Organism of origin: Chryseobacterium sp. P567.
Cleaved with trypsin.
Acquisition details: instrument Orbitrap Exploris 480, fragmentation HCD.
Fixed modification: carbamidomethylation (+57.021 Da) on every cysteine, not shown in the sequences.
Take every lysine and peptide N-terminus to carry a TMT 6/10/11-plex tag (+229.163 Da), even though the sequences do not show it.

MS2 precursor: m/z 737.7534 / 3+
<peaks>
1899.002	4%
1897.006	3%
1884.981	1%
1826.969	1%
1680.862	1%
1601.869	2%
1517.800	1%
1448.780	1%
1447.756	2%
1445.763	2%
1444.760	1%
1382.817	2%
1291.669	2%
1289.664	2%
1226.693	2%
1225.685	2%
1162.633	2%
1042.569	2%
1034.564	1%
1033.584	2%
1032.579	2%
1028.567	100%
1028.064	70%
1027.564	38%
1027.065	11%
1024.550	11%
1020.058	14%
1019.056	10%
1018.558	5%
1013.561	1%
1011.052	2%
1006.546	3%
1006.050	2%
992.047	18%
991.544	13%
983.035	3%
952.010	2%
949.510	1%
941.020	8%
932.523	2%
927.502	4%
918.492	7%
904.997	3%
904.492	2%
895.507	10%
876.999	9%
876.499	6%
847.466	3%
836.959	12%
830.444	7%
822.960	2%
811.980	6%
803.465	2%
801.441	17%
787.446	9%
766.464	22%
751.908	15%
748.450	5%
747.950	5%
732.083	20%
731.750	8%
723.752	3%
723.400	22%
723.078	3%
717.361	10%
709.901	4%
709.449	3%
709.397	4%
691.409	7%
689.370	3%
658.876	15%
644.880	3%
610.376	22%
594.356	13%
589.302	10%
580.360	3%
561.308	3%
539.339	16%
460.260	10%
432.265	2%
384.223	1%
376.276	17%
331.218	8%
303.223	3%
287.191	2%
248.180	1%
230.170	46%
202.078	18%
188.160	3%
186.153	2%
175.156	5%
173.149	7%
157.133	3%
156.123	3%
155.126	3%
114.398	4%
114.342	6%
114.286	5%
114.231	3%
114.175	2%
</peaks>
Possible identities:
* TEEQLKEEGVAYK (99%)
Elemental formula: C90[13C]12H166N19[15N]3O31
Calculated monoisotopic mass: 2210.2403 Da
Precursor mass error: -0.9 ppm
Bond coverage: 12 of 12
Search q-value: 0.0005
Marked peaks: tag ion = 230.170, b8²⁺ = 723.400, y5 = 766.464, y3 = 610.376, parent-NH3³⁺ = 732.083, y1 = 376.276, b10²⁺ = 801.441, y2 = 539.339, b7²⁺ = 658.876, b9²⁺ = 751.908, b6²⁺ = 594.356, b11²⁺ = 836.959, y7 = 1024.550, b2 = 460.260, b3 = 589.302, y6 = 895.507, b4 = 717.361, y11²⁺ iso1 = 876.999, parent-H2O³⁺ = 731.750, b1 = 331.218, y12²⁺ = 941.020, b5 = 830.444, y8²⁺ = 691.409, b12²⁺ = 918.492, y11²⁺ = 876.499, y10²⁺ = 811.980, y9²⁺ iso1 = 748.450, y9²⁺ = 747.950, a1 = 303.223, a3 = 561.308, y7-H2O = 1006.546, y4 = 709.449, a4 = 689.370, a2 = 432.265, y10-NH3²⁺ = 803.465, b10 = 1601.869